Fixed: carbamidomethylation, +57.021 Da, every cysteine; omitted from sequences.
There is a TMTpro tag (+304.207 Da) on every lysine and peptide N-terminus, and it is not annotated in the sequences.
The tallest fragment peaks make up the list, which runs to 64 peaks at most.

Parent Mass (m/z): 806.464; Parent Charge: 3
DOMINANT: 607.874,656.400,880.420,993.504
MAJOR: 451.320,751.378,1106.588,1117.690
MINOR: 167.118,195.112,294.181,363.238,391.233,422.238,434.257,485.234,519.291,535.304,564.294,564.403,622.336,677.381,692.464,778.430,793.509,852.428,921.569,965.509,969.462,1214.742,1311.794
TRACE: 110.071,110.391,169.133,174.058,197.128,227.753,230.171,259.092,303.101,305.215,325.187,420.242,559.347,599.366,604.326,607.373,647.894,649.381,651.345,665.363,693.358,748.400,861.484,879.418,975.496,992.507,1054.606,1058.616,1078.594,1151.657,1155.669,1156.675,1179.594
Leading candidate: ETSEELLPPPVQTQIK (0.99)
Modifications: only the fixed ones
Chemical formula: C96[13C]14H183N21[15N]4O34
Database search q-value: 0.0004
Protein match: NADH dehydrogenase [ubiquinone] 1 alpha subcomplex assembly factor 2 (NDUFAF2, Q8N183)
Position in protein: 115-130
Taxon: Homo sapiens
Identified fragments: 880.420 [b5]; 993.504 [b6]; 607.874 [y8++]; 656.400 [y9++]; 1106.588 [b7]; 451.320 [y1]; 751.378 [b4]; 1117.690 [y7]; 564.403 [y2]; 793.509 [y4]; 1214.742 [y8]; 1311.794 [y9]; 852.428 [a5]; 622.336 [b3]; 965.509 [a6]; 921.569 [y5]; 434.257 [b1]; 692.464 [y3]; 535.304 [b2]; 391.233 [int(PPPV)]; 519.291 [int(PPPVQ)]; 167.118 [int(PP-CO)]; 195.112 [int(PP)]; 422.238 [int(PPVQ)]; 294.181 [int(PPV)]; 305.215 [whole tag]; 559.347 [y7++]; 599.366 [y8-NH3++]; 325.187 [int(PVQ)]; 647.894 [y9-NH3++]; 1078.594 [a7]; 197.128 [int(PV)]; 604.326 [b3-H2O]; 259.092 [int(EE)]; 169.133 [int(PV-CO)]; 975.496 [b6-H2O]; 651.345 [int(PPVQTQ)]

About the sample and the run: Sample source (organism): Homo sapiens. Sample conditions: material: cells. The proteins had been digested by trypsin. These are HCD spectra.